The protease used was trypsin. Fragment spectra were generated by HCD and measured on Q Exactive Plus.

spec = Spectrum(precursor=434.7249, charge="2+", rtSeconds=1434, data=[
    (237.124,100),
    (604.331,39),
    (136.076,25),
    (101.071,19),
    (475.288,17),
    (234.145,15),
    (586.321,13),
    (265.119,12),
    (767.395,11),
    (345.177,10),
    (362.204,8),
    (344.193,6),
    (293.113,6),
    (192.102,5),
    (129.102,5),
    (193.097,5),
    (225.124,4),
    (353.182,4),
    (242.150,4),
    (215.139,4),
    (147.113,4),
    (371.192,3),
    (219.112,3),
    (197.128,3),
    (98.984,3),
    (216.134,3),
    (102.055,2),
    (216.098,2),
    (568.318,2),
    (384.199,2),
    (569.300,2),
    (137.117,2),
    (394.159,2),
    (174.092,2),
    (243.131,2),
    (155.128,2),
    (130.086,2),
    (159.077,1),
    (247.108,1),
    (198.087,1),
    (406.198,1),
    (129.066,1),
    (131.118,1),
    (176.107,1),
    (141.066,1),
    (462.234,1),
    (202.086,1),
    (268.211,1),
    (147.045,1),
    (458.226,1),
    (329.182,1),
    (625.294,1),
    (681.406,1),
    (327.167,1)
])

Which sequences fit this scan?
TYELQSK (very high, 99%)

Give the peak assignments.
147.11 is y1+ | 234.15 is y2+ | 362.20 is y3+ | 475.29 is y4+ | 604.33 is y5+ | 767.40 is y6+ | 384.20 is y6++ | 265.12 is b2+ | 394.16 is b3+ | 129.10 is y1-H2O+ | 130.09 is y1-NH3+ | 216.13 is y2-H2O+ | 344.19 is y3-H2O+ | 345.18 is y3-NH3+ | 586.32 is y5-H2O+ | 247.11 is b2-H2O+ | 237.12 is a2+ | 198.09 is internal-QS-H2O | 216.10 is internal-QS | 242.15 is internal-LQ | 293.11 is internal-YE | 329.18 is internal-LQS | 353.18 is internal-ELQ-H2O | 371.19 is internal-ELQ | 406.20 is internal-YEL | 458.23 is internal-ELQS | 101.07 is Imm-Q | 102.06 is Imm-E | 136.08 is Imm-Y

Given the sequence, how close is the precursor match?
The mass error is +1.7 ppm, as the calculated m/z is 434.7242.

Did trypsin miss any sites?
None present.

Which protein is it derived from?
Trimethylguanosine synthase (TGS1, Q96RS0), residues 168 to 174.